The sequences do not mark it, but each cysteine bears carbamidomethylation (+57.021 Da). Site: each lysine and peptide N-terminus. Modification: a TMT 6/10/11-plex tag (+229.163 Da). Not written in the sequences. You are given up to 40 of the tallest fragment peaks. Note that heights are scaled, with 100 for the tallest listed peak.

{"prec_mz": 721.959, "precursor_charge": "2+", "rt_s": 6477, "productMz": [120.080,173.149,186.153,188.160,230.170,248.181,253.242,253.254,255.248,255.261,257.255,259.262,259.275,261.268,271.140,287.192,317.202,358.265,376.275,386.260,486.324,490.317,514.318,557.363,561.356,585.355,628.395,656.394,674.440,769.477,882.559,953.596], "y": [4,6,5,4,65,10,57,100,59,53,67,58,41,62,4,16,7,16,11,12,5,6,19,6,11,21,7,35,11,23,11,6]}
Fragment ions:
mz,ion
376.275,y1
490.317,y2
561.356,y3
674.440,y4
287.192,b1
386.260,b2
514.318,b3
585.355,b4
656.394,b5
769.477,b6
882.559,b7
953.596,b8
358.265,a2
486.324,a3
557.363,a4
628.395,a5
271.140,int(QAA)
230.170,tag ion
Best hit: GVQAALLANK, probability 0.99
Calculated mass: 1441.9022 Da
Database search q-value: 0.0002
Protein match: Adenylate kinase (MGAL_10B092028, A0A8B6H7L7)
Organism: Mytilus galloprovincialis
Order not fixed by the main ion series: none

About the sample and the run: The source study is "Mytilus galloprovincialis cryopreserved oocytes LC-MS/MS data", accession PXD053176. The biological material was derived from Mytilus galloprovincialis. The sample: material: oocytes; multiplexed conditions: seawater control, DMSO 1.5 M, ethylene glycol 1.5 M, each cryoprotectant with flash freezing or monitored slow freezing; fraction: 7. Protein cleavage by trypsin. Data were collected on LTQ Orbitrap Elite.